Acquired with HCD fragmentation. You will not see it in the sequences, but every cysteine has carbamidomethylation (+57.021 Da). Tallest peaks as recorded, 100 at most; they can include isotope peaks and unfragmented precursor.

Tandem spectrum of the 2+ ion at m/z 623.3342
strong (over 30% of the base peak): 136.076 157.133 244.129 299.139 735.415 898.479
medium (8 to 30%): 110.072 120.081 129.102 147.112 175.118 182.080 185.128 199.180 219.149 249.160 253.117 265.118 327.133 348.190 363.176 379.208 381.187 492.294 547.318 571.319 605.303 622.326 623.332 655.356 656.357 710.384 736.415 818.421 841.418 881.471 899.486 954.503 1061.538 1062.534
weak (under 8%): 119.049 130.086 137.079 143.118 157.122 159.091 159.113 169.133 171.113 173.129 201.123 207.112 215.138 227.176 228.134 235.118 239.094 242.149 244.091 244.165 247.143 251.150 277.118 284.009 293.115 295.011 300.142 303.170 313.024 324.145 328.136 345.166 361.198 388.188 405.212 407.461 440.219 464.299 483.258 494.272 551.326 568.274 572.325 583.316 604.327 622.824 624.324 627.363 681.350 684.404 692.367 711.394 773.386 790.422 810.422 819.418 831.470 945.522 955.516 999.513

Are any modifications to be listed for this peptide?
No, nothing to report.

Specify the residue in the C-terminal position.
Glutamine [Q].

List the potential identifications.
ALYYLQIHPQ (0.99)

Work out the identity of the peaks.
m/z 110.07: immonium H
m/z 136.08: immonium Y
m/z 137.08: immonium Y iso1
m/z 157.13: a(2)
m/z 185.13: b(2)
m/z 235.12: internal HP
m/z 242.15: internal LQ
m/z 244.13: y(2)
m/z 251.15: internal IH
m/z 299.14: internal YY-CO
m/z 300.14: internal YY-CO iso1
m/z 327.13: internal YY
m/z 328.14: internal YY iso1
m/z 348.19: b(3)
m/z 363.18: y(3)-H2O
m/z 379.21: internal QIH
m/z 381.19: y(3)
m/z 405.21: internal YLQ
m/z 440.22: internal LYY
m/z 492.29: internal LQIH
m/z 494.27: y(4)
m/z 568.27: internal YYLQ
m/z 605.30: y(5)-NH3
m/z 623.33: parent^2+
m/z 735.42: y(6)
m/z 736.42: y(6) iso1
m/z 898.48: y(7)
m/z 899.49: y(7) iso1
m/z 1061.54: y(8)
m/z 1062.53: y(8) iso1

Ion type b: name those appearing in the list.
b2 and b3.

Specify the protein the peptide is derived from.
DNA damage-binding protein 1 (DDB1, Q16531), residues 515 to 524.

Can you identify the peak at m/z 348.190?
m/z 348.190 is identified as b(3), representing the first 3 residues (ALY), charge 1+.